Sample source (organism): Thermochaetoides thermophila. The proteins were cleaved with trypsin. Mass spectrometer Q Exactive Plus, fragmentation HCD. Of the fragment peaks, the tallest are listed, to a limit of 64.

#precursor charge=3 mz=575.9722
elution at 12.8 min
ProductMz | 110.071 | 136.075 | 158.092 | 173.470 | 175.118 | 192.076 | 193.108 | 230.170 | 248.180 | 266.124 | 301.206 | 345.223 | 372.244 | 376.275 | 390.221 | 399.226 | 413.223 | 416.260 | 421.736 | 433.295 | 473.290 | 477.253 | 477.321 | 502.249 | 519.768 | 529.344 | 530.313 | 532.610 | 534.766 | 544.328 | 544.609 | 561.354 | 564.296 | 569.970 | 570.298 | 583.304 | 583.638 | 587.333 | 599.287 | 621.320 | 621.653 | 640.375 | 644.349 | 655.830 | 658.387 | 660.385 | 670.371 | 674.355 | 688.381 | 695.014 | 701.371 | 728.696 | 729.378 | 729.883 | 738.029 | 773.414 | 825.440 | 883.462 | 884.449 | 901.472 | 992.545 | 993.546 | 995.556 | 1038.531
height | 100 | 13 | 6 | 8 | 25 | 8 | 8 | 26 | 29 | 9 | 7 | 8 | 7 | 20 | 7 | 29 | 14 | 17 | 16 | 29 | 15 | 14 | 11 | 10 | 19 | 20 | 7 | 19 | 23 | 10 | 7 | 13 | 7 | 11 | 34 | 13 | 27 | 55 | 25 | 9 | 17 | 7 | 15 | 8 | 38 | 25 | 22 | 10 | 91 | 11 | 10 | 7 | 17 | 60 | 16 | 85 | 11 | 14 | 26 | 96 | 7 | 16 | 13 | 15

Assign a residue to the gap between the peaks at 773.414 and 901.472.
Here the gap is 128.058, a match for glutamine (Q) with its residue mass of 128.059.

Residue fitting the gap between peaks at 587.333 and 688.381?
The match is threonine (T): gap 101.048, residue mass 101.048.

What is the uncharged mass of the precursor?
Neutral mass: 1724.895 Da; formula: (m/z − 1.00728) × 3.

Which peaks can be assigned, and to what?
110.071 [imm H], 901.472 [y8], 688.381 [b5], 773.414 [y7], 587.333 [b4], 658.387 [y6], 570.298 [y10^2], 884.449 [y8-NH3], 230.170 [cleaved tag], 660.385 [a5], 599.287 [b9^2], 175.118 [y1], 534.766 [b8^2], 670.371 [b5-H2O], 529.344 [y5], 519.768 [y9^2], 416.260 [y4], 1038.531 [y9], 473.290 [b3], 477.253 [b7^2], 883.462 [y8-H2O], 413.223 [b6^2], 825.440 [b6], 569.970 [p-H2O^3], 266.124 [int HQ], 345.223 [y3], 655.830 [b10^2], 640.375 [y6-H2O], 372.244 [b2], 301.206 [b1], 158.092 [y1-NH3]

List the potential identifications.
[TMT6plex]-AATNTHQDELAGLR
Probability: 99%

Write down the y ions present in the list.
y1, y3, y4, y5, y6, y7, y8, y9 and y10.

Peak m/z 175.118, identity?
The ion observed at m/z 175.118 is y1. It represents the last residue (R), charge 1+.